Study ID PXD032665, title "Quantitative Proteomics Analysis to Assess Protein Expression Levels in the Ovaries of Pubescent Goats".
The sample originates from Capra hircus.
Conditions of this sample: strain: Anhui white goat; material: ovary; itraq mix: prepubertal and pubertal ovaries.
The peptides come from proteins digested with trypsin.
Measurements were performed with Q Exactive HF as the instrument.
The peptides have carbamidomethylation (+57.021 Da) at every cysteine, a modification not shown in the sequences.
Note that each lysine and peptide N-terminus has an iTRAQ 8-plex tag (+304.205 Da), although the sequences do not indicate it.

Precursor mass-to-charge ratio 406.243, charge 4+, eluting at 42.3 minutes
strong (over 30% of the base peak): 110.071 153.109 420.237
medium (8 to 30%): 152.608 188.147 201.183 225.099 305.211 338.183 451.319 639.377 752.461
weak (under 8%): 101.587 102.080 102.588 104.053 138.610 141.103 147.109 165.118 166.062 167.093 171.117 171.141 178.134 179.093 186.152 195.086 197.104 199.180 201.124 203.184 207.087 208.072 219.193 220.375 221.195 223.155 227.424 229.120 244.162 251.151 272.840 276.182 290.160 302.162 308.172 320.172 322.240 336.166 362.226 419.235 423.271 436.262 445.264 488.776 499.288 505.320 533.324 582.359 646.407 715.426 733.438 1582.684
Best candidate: DILSHLGMK, high
Theoretical neutral mass: 1620.9483 Da; Explained intensity: 47%; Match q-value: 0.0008; Neutral mass: 1620.943 Da; Residues the ladder does not order: none
Assignments: y1 = 451.32; y2 = 582.36; y3 = 639.38; y4 = 752.46; y5++ = 445.26; y6++ = 488.78; b1 = 420.24; b2 = 533.32; b3 = 646.41; b4 = 733.44; b4-H2O = 715.43; a2 = 505.32; int. HLG = 308.17; int. LSH-H2O = 320.17; int. LSH = 338.18; imm(M) = 104.05; imm(H) = 110.07; intact tag = 305.21